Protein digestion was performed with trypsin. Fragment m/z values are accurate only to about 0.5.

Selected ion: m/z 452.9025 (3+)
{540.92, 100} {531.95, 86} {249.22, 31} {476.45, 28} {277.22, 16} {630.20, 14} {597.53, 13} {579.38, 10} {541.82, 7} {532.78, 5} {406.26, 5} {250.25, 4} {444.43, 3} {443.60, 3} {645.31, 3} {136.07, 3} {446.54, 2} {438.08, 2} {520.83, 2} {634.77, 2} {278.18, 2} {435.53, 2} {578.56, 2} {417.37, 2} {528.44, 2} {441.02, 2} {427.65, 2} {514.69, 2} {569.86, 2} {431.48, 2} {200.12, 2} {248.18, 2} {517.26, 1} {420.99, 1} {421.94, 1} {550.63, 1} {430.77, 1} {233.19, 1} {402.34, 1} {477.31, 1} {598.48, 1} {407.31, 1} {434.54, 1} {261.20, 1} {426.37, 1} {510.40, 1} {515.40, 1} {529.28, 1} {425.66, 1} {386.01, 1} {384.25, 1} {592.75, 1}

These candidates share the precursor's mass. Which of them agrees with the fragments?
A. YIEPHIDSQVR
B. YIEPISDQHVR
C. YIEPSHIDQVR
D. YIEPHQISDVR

Chosen: C (YIEPSHIDQVR). Per candidate, the matched b and y ions number 9 for A, 7 for B, 12 for C and 9 for D.

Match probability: 99%
Interpreted peaks: 249.22 is a2 | 277.22 is b2 | 406.26 is b3 | 407.31 is b3 isotope | 476.45 is y8(2+) | 531.95 is y9-18(2+) | 540.92 is y9(2+) | 597.53 is y10(2+) | 630.20 is y5